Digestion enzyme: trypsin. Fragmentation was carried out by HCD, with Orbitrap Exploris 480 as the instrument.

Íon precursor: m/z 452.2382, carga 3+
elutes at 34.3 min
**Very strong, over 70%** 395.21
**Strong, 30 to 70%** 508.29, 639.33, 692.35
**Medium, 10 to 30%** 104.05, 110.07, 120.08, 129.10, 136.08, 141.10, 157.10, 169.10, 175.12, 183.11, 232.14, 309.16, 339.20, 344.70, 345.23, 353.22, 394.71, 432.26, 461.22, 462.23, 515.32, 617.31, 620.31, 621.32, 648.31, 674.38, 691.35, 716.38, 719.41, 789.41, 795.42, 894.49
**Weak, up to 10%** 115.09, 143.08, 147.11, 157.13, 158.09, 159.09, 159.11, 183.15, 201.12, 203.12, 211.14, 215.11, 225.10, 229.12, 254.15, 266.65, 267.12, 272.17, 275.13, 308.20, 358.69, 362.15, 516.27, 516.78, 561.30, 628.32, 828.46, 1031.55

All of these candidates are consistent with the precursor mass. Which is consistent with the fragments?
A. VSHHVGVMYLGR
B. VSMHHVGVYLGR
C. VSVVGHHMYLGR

Candidate A. Matches among the b and y ions: 15 for A, 5 for B and 8 for C.

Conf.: firm, 99%
Assignments: immonium M at 104.05 | immonium H at 110.07 | internal VG-28 at 129.10 | immonium Y at 136.08 | internal VG at 157.10 | y1-17 at 158.09 | a2 at 159.11 | b2-18 at 169.10 | y1 at 175.12 | y2-17 at 215.11 | internal SH at 225.10 | y2 at 232.14 | internal HH at 275.13 | b6(2+) at 309.16 | y3 at 345.23 | b7(2+) at 358.69 | b4 at 461.22 | y4 at 508.29 | y9(2+) at 516.27 | y9(2+) iso1 at 516.78 | b6 at 617.31 | y11(2+) at 628.32 | y5 at 639.33 | b7 at 716.38 | y7 at 795.42 | y8 at 894.49 | y9 at 1031.55